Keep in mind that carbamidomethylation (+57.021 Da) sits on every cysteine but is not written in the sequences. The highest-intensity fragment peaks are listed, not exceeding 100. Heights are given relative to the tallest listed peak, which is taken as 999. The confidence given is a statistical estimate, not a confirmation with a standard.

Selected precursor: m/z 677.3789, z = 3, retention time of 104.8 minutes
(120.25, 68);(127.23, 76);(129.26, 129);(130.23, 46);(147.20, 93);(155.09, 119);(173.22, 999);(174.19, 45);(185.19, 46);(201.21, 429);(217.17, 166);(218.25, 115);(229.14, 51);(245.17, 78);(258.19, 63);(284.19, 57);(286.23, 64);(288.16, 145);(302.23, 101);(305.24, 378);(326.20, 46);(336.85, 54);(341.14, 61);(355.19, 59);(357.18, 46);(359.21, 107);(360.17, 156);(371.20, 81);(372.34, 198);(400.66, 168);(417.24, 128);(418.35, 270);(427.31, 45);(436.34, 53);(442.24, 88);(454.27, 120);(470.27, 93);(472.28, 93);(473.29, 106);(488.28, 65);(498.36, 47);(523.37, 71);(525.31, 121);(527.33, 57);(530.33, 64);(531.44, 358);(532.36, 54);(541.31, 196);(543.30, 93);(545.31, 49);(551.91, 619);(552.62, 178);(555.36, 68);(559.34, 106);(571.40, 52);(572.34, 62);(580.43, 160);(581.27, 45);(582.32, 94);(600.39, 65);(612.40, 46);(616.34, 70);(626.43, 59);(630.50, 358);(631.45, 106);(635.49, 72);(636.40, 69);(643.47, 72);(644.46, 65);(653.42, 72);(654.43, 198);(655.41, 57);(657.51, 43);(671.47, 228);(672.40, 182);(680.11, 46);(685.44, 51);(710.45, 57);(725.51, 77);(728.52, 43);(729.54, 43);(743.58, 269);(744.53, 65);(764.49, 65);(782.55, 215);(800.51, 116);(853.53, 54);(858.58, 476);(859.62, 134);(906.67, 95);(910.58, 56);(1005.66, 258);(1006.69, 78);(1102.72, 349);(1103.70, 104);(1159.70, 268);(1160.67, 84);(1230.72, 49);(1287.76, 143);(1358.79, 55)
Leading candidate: TVTADALAGAGPFDLVLLSAK
Conf.: 0.99
Chemical formula: C92H152N22O29
Calculated monoisotopic mass: 2029.1096 Da
Mass error: +2.6 ppm
Share of listed intensity explained: 66%
Cleavages seen: 17 of 20
Neutral mass: 2029.115 Da
Residues whose order the peaks leave open: T1-V2, A4-D5, A8-G9
Matched peaks: 120.25: immonium F; 129.26: y1-H2O; 147.20: y1; 173.22: a2; 201.21: b2; 218.25: y2; 284.19: b3-H2O; 288.16: y3-NH3; 302.23: b3; 305.24: y3; 355.19: b4-H2O; 372.34: y7(2+) or b8(2+); 418.35: y4; 427.31: b10-H2O(2+); 436.34: b10(2+); 470.27: b5-H2O; 488.28: b5; 531.44: y5; 532.36: y5 13C; 541.31: b6-H2O; 551.91: y10(2+); 559.34: b6; 580.43: y11(2+); 612.40: y6-H2O; 630.50: y6; 631.45: y6 13C; 654.43: b7-H2O; 655.41: b7-H2O 13C; 680.11: y14(2+); 743.58: y7; 744.53: y7 13C; 782.55: b9-H2O; 800.51: b9; 853.53: b10-H2O; 858.58: y8; 859.62: y8 13C; 906.67: y19-H2O(2+); 910.58: b11-H2O; 1005.66: y9; 1006.69: y9 13C; 1102.72: y10; 1103.70: y10 13C; 1159.70: y11; 1160.67: y11 13C; 1230.72: y12; 1287.76: y13 or b14; 1358.79: y14

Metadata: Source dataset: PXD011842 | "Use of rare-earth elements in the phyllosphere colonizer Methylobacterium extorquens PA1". The sample comes from Methylorubrum extorquens PA1. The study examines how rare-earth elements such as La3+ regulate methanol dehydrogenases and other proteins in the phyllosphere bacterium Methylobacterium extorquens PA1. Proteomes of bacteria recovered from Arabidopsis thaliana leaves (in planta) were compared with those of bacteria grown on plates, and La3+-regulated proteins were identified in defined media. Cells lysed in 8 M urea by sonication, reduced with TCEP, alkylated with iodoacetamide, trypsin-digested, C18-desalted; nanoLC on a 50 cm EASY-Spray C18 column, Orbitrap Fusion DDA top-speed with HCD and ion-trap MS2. Sample details: strain: PA1; material: bacterial cells. The digestion used trypsin. Acquired on Orbitrap Fusion with HCD. Low-resolution MS/MS; allow 0.5 m/z on fragment masses.